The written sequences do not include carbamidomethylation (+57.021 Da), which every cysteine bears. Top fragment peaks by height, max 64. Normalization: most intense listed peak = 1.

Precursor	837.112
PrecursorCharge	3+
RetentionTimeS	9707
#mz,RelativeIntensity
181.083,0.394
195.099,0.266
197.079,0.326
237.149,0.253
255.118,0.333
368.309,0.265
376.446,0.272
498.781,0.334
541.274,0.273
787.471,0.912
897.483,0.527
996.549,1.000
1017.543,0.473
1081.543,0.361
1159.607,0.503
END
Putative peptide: IPVNPFTAGVYVAVM(+15.99)M(+15.99)ATVEVLR
ID confidence: 0.60
Fragment matches: 541.274 = y9²⁺, 787.471 = y7, 897.483 = b9, 996.549 = b10, 1017.543 = y9-CH4SO, 1081.543 = y9, 1159.607 = b11

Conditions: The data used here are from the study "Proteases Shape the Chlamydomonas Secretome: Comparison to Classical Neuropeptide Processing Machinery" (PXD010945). Species: Chlamydomonas reinhardtii. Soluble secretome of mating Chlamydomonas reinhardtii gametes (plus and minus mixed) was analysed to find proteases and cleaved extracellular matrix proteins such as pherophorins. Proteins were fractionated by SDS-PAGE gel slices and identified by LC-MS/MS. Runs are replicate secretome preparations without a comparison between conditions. Proteins were proteolysed with trypsin. The instrument in this experiment was Orbitrap Fusion.